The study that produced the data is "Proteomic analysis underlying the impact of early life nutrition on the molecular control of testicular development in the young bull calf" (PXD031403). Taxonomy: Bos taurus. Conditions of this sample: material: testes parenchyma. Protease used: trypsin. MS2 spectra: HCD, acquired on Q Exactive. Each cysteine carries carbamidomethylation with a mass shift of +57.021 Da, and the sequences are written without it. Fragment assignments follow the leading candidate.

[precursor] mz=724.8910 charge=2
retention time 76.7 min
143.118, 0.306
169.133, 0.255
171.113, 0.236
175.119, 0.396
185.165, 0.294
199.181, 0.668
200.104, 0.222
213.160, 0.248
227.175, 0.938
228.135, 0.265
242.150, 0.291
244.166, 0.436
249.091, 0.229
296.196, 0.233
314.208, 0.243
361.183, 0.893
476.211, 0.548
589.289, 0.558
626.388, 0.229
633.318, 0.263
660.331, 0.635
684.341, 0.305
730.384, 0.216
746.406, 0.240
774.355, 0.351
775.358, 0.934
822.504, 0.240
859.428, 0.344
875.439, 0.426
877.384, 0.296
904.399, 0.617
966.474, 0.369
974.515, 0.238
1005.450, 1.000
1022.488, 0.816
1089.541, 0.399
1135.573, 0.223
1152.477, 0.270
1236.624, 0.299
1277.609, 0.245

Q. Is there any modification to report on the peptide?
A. The answer is no.

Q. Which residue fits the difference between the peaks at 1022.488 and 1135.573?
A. The gap comes to 113.085. The residue that fits is leucine or isoleucine (L/I), residue mass 113.084.

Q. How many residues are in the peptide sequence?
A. Length: 12 residues.

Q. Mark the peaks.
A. 175.119: y(1) +R | 730.384: y(6) | 859.428: y(7) +E | 1022.488: y(8) +Y | 1135.573: y(9) +I | 1236.624: y(10) +T | 213.160: b(2) +VL | 314.208: b(3) +T | 296.196: b(3)-H2O | 185.165: a(2)

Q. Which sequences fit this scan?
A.
* VLTIYEDVNNLR, probability 0.99
Probably co-isolated: ILLQGTPVAQM[Oxidation]TEDAIDGER/3 at m/z 725.03, with 227.175: b(2) | 361.183: y(3) | 476.211: y(4) | 626.388: b(6) | 660.331: y(6) | 775.358: y(7) | 822.504: b(8) | 904.399: y(8) | 1005.450: y(9) | 1152.477: y(10)